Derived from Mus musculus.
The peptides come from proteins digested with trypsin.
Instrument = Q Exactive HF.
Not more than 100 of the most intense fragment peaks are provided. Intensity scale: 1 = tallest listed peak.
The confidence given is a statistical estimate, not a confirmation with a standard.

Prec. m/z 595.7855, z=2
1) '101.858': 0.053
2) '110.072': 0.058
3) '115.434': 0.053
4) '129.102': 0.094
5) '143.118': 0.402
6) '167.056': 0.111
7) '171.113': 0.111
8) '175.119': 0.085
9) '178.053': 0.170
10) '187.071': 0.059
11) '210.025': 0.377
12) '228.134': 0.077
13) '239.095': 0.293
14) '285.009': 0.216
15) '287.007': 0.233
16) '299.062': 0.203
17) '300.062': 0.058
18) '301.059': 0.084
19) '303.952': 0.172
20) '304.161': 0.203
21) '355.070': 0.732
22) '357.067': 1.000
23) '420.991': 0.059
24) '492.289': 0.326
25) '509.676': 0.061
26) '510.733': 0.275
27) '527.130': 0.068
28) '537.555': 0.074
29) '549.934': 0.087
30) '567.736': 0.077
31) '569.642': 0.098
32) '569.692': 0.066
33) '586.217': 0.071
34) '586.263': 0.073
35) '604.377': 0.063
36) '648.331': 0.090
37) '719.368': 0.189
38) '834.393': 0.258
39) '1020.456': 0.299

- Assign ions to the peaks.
  143.118 a2 | 1020.456 y9 | 510.733 y9++ | 834.393 y7 | 304.161 y2 | 719.368 y6 | 171.113 b2 | 648.331 y5 | 175.119 y1 | 228.134 b3

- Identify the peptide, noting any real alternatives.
  GLGEDASKEER (confidence 0.99)

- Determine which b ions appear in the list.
  b2 and b3.

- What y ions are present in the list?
  y1, y2, y5, y6, y7 and y9.